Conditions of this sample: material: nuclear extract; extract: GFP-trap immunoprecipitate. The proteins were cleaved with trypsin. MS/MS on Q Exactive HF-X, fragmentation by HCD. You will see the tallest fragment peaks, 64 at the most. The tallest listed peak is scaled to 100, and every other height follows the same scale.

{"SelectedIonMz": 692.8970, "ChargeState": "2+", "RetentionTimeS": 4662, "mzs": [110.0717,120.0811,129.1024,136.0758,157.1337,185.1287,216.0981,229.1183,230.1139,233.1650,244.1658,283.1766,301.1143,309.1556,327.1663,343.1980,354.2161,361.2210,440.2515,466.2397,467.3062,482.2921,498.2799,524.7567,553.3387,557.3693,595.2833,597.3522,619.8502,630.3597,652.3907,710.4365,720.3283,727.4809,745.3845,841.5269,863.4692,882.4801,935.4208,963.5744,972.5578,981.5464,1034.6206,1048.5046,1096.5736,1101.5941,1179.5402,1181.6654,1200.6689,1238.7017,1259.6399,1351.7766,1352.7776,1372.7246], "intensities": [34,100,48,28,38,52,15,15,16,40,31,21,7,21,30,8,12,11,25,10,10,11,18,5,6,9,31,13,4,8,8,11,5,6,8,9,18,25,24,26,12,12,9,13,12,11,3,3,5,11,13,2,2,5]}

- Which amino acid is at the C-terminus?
  Lysine, K.

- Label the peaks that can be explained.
  y2 +PK 244.1658
y5 +SLL 557.3693
y7 +GI 727.4809
y8 +N 841.5269
y9 +M 972.5578
y10 +E 1101.5941
y11 +V 1200.6689
b2 +AL 185.1287
b12 1238.7017
y1-18 129.1024
y7-17 710.4365
a2 157.1337

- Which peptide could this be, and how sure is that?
  ALVEMNGISLLPK
Match probability: 0.99